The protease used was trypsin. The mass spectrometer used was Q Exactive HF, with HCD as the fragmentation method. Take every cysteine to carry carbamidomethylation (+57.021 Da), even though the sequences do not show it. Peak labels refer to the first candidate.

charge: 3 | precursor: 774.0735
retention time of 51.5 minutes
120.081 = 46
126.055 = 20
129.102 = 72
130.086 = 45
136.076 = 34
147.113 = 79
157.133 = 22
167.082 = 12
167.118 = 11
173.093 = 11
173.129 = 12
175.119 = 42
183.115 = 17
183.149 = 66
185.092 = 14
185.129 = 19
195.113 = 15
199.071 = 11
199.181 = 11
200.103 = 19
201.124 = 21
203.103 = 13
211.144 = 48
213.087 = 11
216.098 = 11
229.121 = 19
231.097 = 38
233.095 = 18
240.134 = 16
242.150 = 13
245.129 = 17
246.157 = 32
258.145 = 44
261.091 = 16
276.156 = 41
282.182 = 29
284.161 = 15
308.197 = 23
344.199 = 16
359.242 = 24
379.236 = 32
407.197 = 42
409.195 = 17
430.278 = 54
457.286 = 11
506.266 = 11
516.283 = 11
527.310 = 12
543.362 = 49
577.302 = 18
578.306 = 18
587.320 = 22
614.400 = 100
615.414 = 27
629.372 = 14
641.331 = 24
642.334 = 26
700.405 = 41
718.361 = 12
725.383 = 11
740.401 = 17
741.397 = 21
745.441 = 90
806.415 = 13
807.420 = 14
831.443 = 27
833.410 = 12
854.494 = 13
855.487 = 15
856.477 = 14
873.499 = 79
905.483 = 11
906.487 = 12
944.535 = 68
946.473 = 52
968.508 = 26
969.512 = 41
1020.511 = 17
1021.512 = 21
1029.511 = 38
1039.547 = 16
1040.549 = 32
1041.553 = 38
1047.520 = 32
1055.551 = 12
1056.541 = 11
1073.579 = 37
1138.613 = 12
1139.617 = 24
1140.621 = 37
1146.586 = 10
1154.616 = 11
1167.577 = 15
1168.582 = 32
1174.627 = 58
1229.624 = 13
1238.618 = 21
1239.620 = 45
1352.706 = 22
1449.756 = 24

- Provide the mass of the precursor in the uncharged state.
  (m/z − 1.00728) × 3 = 2319.199 Da.

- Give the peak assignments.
  - imm(F), 120.081
- y1, 175.119
- a2, 183.149
- b2, 211.144
- y2, 246.157
- internal PFV, 344.199
- y3, 359.242
- y4, 430.278
- b4, 457.286
- internal PFVTA, 516.283
- y5, 543.362
- internal PFVTAA, 587.320
- y6, 614.400
- b6, 629.372
- b7, 700.405
- y7, 745.441
- b8, 831.443
- y8-NH3, 856.477
- y8, 873.499
- y9, 944.535
- b9, 946.473
- b10-H2O, 1029.511
- b10, 1047.520
- y10, 1073.579
- b11, 1146.586
- y11, 1174.627
- b12-H2O, 1229.624

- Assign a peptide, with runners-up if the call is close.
  IPFVTAAMDTVTEAQMAIAIAR, probability 99%

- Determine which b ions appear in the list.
  b2, b4, b6, b7, b8, b9, b10 and b11.